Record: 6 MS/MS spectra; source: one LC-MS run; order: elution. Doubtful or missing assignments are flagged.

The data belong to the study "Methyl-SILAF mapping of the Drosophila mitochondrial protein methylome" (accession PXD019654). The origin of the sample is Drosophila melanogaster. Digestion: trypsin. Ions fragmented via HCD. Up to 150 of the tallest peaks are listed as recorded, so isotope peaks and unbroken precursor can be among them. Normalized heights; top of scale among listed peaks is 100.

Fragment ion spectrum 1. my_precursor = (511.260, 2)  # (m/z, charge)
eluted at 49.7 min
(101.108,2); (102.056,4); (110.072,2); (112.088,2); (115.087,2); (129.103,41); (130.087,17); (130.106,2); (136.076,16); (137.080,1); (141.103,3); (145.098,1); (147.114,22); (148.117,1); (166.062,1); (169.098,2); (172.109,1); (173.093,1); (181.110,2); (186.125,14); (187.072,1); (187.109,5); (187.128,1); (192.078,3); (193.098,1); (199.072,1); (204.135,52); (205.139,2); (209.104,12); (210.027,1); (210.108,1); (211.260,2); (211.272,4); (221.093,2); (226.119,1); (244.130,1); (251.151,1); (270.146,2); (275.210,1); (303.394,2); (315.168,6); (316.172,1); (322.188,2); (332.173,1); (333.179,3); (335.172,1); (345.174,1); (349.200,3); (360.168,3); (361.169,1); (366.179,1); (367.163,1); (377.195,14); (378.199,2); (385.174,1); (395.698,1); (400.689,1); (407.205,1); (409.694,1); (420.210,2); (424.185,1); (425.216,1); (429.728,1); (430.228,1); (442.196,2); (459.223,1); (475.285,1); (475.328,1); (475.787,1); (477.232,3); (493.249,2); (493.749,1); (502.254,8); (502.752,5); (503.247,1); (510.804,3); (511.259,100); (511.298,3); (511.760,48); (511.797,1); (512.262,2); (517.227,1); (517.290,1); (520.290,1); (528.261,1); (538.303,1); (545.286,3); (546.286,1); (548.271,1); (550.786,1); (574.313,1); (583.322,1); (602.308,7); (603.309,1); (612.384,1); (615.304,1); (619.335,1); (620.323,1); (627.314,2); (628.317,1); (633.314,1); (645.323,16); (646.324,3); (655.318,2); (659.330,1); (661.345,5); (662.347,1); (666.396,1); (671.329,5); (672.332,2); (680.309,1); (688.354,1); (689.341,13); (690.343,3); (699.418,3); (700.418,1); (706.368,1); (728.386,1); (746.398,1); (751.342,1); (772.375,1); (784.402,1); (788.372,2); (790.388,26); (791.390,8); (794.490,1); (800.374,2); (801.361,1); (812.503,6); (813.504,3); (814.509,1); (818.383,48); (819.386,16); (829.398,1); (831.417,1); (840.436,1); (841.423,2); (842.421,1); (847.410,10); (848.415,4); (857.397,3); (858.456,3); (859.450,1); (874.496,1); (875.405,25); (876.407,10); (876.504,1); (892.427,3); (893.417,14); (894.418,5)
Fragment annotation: 147.11 -> y1, 204.14 -> y2, 333.18 -> y3, 420.21 -> y4, 477.23 -> y5, 548.27 -> y6, 645.32 -> y7, 429.73 -> y9 2+, 221.09 -> b2, 377.20 -> b3, 545.29 -> b5, 602.31 -> b6, 689.34 -> b7, 345.17 -> b7 2+, 818.38 -> b8, 409.69 -> b8 2+, 875.41 -> b9, 129.10 -> y1-H2O, 130.09 -> y1-NH3, 186.13 -> y2-H2O, 187.11 -> y2-NH3, 315.17 -> y3-H2O, 459.22 -> y5-H2O, 627.31 -> y7-H2O, 784.40 -> y8-NH3, 840.44 -> y9-H2O, 841.42 -> y9-NH3, 360.17 -> b3-NH3, 528.26 -> b5-NH3, 671.33 -> b7-H2O, 800.37 -> b8-H2O, 801.36 -> b8-NH3, 400.69 -> b8-H2O 2+, 857.40 -> b9-H2O, 193.10 -> a2, 349.20 -> a3, 517.29 -> a5, 574.31 -> a6, 661.35 -> a7, 790.39 -> a8, 847.41 -> a9, 502.25 -> parent-H2O 2+, 511.26 -> parent 2+, 141.10 -> int PA-CO, 169.10 -> int PA, 187.07 -> int EG, 226.12 -> int PAG, 442.20 -> int PAGSE, 101.11 -> imm K, 102.06 -> imm E, 112.09 -> imm R-NH3, 136.08 -> imm Y, 130.11 -> y1-H2O iso1, 137.08 -> imm Y iso1, 148.12 -> y1 iso1, 187.13 -> y2-H2O iso1, 205.14 -> y2 iso1, 316.17 -> y3-H2O iso1, 361.17 -> b3-NH3 iso1, 378.20 -> b3 iso1, 430.23 -> y9 2+ iso1, 502.75 -> parent-H2O 2+ iso1, 511.76 -> parent 2+ iso1, 512.26 -> parent 2+ iso2, 546.29 -> b5 iso1, 603.31 -> b6 iso1, 628.32 -> y7-H2O iso1, 646.32 -> y7 iso1, 662.35 -> a7 iso1, 672.33 -> b7-H2O iso1, 690.34 -> b7 iso1, 791.39 -> a8 iso1, 819.39 -> b8 iso1, 842.42 -> y9-NH3 iso1, 848.42 -> a9 iso1, 876.41 -> b9 iso1
Top candidate: YGRPAGSEGK
Certainty: 0.99
Calculated mass: 1020.4989 Da
From protein: NADH dehydrogenase [ubiquinone] 1 beta subcomplex subunit 1 (ND-MNLL, Q9W3N7)

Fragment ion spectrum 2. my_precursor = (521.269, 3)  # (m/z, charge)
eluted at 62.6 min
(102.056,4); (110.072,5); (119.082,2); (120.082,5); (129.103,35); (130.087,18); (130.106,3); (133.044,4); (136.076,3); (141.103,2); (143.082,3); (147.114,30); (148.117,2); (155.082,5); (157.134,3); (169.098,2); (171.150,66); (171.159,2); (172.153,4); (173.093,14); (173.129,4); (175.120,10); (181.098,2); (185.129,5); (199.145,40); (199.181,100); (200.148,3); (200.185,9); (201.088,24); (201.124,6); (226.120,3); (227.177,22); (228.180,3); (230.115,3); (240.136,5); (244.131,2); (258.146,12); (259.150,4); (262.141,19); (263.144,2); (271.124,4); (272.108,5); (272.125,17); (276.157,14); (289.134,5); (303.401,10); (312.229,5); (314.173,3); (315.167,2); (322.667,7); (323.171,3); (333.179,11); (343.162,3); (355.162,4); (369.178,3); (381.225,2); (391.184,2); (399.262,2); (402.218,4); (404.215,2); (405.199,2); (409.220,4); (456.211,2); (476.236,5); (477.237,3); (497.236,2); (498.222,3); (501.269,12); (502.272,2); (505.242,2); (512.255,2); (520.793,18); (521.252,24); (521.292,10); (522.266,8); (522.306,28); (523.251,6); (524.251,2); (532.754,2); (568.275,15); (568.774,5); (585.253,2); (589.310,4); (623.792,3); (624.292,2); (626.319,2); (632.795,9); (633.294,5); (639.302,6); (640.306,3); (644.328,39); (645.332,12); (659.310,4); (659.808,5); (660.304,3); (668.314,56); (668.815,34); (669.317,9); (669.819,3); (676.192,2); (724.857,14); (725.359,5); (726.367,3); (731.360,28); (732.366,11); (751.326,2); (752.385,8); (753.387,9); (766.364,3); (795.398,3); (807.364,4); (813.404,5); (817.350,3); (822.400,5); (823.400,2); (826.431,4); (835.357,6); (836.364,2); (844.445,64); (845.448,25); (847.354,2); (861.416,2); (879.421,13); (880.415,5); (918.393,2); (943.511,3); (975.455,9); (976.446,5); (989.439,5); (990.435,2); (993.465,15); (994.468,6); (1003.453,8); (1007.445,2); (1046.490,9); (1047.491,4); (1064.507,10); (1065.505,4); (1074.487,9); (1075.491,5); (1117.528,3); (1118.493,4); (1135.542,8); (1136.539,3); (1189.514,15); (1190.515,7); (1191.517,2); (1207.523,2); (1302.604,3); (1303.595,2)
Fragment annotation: no ion series assigned
Top candidate: no reliable match

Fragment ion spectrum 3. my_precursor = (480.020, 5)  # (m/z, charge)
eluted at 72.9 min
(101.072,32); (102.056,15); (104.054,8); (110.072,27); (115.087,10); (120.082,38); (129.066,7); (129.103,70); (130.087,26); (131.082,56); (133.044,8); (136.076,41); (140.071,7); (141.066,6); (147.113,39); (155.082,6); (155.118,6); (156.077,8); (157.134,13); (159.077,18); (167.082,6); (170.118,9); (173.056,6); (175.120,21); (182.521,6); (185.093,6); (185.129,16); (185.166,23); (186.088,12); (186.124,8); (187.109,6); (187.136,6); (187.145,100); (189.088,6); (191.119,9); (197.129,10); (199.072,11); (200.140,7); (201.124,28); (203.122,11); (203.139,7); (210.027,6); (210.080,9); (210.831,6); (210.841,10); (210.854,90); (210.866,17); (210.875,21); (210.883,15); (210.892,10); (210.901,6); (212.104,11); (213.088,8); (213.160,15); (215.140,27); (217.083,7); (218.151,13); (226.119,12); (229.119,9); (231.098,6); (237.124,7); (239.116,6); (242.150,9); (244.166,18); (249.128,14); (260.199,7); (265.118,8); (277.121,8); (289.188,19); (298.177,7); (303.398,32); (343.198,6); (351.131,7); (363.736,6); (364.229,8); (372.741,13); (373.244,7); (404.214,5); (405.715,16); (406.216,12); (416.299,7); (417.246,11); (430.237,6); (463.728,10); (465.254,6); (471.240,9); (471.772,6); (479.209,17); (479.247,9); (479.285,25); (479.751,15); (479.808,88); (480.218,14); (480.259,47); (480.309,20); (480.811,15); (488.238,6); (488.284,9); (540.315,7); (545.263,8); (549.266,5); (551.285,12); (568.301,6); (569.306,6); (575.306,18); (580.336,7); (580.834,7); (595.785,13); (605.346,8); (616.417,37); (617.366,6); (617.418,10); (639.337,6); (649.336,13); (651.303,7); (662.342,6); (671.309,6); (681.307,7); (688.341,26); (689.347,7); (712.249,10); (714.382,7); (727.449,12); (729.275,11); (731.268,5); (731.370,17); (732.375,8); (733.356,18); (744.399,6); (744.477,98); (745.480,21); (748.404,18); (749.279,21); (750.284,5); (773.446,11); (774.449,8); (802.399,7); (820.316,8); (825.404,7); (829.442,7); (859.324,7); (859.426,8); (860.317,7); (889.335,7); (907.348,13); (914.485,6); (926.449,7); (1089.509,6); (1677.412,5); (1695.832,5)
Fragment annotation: 147.11 -> y1, 218.15 -> y2, 289.19 -> y3, 404.21 -> y4, 551.29 -> y5, 688.34 -> y6, 825.40 -> y7, 926.45 -> y8, 463.73 -> y8 2+, 1089.51 -> y9, 545.26 -> y9 2+, 595.79 -> y10 2+, 159.08 -> b2, 907.35 -> b8, 129.10 -> y1-H2O, 130.09 -> y1-NH3, 200.14 -> y2-H2O, 201.12 -> y2-NH3, 671.31 -> y6-NH3, 651.30 -> y11-NH3 2+, 141.07 -> b2-H2O, 889.34 -> b8-H2O, 131.08 -> a2, 101.07 -> imm Q, 102.06 -> imm E, 110.07 -> imm H, 120.08 -> imm F, 133.04 -> imm C(cam), 136.08 -> imm Y, 689.35 -> y6 iso1
Top candidate: SAC[Carbamidomethyl]KDESEIGQTYTHHFDAAK as its M+1 isotope
Certainty: 0.95
Calculated mass: 2394.0546 Da

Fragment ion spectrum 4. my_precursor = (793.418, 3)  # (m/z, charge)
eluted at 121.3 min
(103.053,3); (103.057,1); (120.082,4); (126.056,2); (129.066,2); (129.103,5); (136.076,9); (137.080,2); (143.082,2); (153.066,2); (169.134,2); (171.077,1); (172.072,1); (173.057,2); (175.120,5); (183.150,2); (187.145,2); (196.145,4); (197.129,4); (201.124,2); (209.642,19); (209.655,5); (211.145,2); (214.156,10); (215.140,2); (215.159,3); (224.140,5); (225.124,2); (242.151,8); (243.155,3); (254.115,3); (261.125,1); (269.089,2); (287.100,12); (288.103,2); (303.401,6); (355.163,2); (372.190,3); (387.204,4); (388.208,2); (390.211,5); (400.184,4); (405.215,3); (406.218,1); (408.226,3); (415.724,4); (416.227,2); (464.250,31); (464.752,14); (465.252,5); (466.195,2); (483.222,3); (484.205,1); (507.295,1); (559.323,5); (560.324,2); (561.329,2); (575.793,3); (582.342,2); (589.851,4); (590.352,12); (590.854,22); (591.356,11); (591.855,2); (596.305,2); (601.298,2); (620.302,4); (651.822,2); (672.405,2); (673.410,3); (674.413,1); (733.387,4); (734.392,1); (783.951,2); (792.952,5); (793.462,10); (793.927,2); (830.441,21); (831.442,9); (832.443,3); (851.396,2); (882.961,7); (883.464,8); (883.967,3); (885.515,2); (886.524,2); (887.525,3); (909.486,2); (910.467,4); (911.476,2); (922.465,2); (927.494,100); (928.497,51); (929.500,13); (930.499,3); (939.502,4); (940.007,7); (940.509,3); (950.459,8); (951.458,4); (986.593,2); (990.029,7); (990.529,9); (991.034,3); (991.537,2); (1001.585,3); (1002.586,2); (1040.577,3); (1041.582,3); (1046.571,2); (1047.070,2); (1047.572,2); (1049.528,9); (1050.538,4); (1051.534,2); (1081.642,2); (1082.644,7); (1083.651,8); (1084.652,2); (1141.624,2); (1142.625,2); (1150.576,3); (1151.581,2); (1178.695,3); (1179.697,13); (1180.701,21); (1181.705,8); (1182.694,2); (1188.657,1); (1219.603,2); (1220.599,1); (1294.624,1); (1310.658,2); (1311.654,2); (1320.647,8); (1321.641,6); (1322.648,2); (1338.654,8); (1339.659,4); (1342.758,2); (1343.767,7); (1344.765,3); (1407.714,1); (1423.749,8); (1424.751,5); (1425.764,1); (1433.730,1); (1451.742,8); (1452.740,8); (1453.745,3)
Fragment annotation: no ion series assigned
Top candidate: unidentified

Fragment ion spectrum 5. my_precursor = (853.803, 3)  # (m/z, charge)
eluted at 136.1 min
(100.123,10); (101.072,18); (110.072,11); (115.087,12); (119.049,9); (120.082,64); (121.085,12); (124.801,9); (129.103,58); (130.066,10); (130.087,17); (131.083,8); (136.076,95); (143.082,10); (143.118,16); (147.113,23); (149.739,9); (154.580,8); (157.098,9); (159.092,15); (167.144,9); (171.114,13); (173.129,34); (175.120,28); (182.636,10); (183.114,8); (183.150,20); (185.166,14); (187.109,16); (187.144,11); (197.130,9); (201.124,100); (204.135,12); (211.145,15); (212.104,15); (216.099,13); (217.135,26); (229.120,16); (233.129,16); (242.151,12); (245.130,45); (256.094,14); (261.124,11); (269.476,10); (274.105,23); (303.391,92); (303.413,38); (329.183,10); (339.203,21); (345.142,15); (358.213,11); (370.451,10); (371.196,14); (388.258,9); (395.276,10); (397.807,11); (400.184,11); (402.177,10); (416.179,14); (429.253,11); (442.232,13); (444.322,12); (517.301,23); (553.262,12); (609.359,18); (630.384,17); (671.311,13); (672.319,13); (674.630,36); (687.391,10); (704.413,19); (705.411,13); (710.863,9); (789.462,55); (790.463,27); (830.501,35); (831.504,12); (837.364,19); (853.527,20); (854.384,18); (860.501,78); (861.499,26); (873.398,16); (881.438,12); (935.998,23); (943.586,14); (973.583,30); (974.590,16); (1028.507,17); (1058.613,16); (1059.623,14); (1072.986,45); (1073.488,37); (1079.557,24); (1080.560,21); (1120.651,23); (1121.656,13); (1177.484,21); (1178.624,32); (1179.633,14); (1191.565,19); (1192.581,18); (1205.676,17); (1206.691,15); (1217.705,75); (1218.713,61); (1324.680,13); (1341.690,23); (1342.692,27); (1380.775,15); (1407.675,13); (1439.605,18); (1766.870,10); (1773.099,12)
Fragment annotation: 175.12 -> y1, 789.46 -> y7, 860.50 -> y8, 973.58 -> y9, 1120.65 -> y10, 1217.71 -> y11, 609.36 -> y11 2+, 1380.78 -> y12, 1079.56 -> b9, 1178.62 -> b10, 1341.69 -> b11, 358.21 -> y6-NH3 2+, 710.86 -> b12-H2O 2+, 242.15 -> int IAG, 329.18 -> int NTI, 429.25 -> int PFIA, 101.07 -> imm Q, 120.08 -> imm F, 136.08 -> imm Y, 121.09 -> imm F iso1, 790.46 -> y7 iso1, 861.50 -> y8 iso1, 974.59 -> y9 iso1, 1080.56 -> b9 iso1, 1121.66 -> y10 iso1, 1179.63 -> b10 iso1, 1218.71 -> y11 iso1, 1342.69 -> b11 iso1
Top candidate: KNFVQIDSFVYPFIAGTNTIKR as its M+1 isotope
Certainty: 0.90
Calculated mass: 2557.3693 Da
From protein: Larval serum protein 1 gamma chain (Lsp1gamma, P11997)

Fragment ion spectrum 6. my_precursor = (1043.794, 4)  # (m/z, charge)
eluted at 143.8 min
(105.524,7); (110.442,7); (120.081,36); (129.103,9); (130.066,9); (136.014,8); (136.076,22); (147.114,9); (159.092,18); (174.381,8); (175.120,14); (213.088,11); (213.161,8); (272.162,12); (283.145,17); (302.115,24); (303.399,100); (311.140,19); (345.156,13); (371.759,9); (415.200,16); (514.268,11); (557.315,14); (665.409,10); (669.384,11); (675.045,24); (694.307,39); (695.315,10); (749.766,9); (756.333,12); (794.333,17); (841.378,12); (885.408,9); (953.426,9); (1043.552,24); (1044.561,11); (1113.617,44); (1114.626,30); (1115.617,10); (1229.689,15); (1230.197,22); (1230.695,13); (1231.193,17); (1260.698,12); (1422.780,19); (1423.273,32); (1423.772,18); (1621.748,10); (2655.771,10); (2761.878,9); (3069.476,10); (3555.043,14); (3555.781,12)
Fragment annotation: 175.12 -> y1, 669.38 -> y5, 1113.62 -> y9, 557.32 -> y9 2+, 1260.70 -> y10, 1229.69 -> y20 2+, 1422.78 -> y24 2+, 311.14 -> b2, 794.33 -> b7-H2O, 283.15 -> a2, 415.20 -> int WDL, 514.27 -> int VWDL, 120.08 -> imm F, 136.08 -> imm Y, 159.09 -> imm W, 1114.63 -> y9 iso1, 1230.20 -> y20 2+ iso1, 1230.70 -> y20 2+ iso2, 1231.19 -> y20 2+ iso3, 1423.27 -> y24 2+ iso1, 1423.77 -> y24 2+ iso2
Top candidate: FYTEDGVWDLVGNNTPVFFIRDPILFPSFIHTQKR as its M+3 isotope
Certainty: 0.60